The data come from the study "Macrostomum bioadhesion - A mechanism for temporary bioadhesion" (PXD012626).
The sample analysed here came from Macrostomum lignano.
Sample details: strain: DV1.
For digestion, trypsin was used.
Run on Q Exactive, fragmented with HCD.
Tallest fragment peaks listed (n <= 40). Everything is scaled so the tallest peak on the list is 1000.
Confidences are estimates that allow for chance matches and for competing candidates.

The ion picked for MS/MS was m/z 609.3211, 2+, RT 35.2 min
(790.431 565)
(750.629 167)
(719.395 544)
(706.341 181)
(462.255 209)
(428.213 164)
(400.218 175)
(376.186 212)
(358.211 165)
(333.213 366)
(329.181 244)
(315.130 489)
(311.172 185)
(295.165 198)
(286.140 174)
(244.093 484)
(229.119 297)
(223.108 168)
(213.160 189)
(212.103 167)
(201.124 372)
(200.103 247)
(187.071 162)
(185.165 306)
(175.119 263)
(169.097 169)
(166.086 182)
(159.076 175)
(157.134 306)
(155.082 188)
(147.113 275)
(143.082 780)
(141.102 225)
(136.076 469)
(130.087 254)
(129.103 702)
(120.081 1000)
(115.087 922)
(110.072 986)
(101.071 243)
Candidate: AAGDLASAVESVK [high, 99%]
Theoretical neutral mass: 1216.6299 Da
Precursor mass error: -1.9 ppm
Bond coverage: 8 of 12
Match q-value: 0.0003
Neutral mass: 1216.628 Da
Annotation:
a2 115.087
y1-H2O 129.103
y1-NH3 130.087
b2 143.082
y1 147.113
b3 200.103
internal-AGD 244.093
internal-GDL 286.140
b4 315.130
internal-ASAV 329.181
y3 333.213
a5 400.218
b5 428.213
y4 462.255
y7 719.395
y8 790.431